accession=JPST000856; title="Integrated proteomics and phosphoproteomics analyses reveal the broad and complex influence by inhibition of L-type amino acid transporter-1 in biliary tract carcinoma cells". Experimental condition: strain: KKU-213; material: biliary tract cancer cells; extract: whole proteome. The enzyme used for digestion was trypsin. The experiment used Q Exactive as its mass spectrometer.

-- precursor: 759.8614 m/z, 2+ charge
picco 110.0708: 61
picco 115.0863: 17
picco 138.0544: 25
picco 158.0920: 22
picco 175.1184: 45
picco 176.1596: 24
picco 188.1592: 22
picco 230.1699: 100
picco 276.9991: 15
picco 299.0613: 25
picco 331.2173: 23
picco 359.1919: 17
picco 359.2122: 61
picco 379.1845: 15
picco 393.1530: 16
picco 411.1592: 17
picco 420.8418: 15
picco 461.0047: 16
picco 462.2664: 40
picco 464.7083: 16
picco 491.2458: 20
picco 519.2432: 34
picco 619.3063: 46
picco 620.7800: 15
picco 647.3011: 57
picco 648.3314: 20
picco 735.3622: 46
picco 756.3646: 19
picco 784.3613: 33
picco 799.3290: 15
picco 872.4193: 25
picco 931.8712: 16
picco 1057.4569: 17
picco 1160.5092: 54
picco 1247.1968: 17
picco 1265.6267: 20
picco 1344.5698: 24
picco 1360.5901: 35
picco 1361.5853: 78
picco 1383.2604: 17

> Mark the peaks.
110.0708  H immonium
158.0920  y1-NH3+
175.1184  y1+
230.1699  tag ion
331.2173  a1+
359.2122  b1+
411.1592  int. HSGE
462.2664  y4+
464.7083  b6++
491.2458  a2+
519.2432  b2+
619.3063  a3+
620.7800  b9-NH3++
647.3011  b3+
648.3314  y6+
735.3622  y7+
756.3646  a4+
784.3613  b4+
872.4193  y8+
1057.4569  b7+
1160.5092  y10+

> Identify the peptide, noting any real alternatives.
[TMT6plex]-EC[Carbamidomethyl]QHSGELSSR [confident]